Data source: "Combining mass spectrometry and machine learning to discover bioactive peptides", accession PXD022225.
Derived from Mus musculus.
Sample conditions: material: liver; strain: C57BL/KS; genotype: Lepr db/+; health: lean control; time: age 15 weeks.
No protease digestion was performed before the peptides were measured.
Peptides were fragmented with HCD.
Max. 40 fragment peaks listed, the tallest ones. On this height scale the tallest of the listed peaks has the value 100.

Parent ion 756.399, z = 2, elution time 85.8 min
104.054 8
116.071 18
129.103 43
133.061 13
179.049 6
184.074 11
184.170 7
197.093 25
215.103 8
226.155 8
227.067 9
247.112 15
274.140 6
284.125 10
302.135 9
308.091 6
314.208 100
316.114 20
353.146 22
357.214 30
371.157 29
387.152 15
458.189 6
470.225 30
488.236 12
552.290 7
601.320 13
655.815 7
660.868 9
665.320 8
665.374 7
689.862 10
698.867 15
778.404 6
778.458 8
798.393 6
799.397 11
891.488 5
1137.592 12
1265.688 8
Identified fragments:
mz,ion
116.071,y1
247.112,y2
798.393,y7
215.103,b2
302.135,b3
488.236,b5
601.320,b6
1137.592,b11
1265.688,b12
698.867,b13^2+
197.093,b2-H2O
284.125,b3-H2O
371.157,b4-H2O
470.225,b5-H2O
689.862,b13-H2O^2+
274.140,a3
104.054,imm. M
Peptide: (+42.01)-TASSVLLHTGQKMP
How sure: 99%
Elemental formula: C65H110N18O21S; Theoretical neutral mass: 1510.7814 Da; Intensity explained: 39%; Backbone bonds with an ion: 8 of 13; Neutral mass: 1510.783 Da; Order taken from the database: T1-A2, S4-V5, H8-Q11